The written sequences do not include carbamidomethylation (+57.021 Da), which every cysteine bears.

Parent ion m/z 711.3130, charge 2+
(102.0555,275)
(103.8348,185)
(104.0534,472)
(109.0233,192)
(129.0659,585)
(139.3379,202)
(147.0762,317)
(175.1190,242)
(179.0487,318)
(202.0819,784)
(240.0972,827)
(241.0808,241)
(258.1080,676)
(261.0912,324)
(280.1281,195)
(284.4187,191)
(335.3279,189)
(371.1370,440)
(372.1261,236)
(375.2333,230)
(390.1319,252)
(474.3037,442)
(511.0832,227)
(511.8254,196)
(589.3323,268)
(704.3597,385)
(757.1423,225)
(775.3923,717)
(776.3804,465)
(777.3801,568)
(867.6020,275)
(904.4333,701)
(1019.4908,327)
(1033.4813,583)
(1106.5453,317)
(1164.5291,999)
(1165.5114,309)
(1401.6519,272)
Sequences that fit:
* EQMEEADDVLSR | 0.99
Mods: none | Chemical formula: C56H92N16O25S | Precursor error: -1.8 ppm | Cleavages seen: 9 of 11 | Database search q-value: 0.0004 | Taxon: Physcomitrium patens | Order not fixed by the main ion series: E1-Q2, L10-S11
Peak identities:
175.12,y1
375.23,y3
474.30,y4
589.33,y5
704.36,y6
775.39,y7
904.43,y8
1033.48,y9
1164.53,y10
258.11,b2
240.10,b2-H2O
241.08,b2-NH3
371.14,b3-H2O
372.13,b3-NH3
102.06,a1
261.09,internal ME
390.13,internal MEE
104.05,immonium M

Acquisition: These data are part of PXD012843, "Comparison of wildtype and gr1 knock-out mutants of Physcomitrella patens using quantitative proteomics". This sample is of Physcomitrium patens origin. The sample: material: protonema; treatment: low light; mixed genotypes: wild type background (plastid roGFP2 sensor line) and gr1 knockout. The protease used was trypsin. Which instrument and fragmentation? Q Exactive and HCD.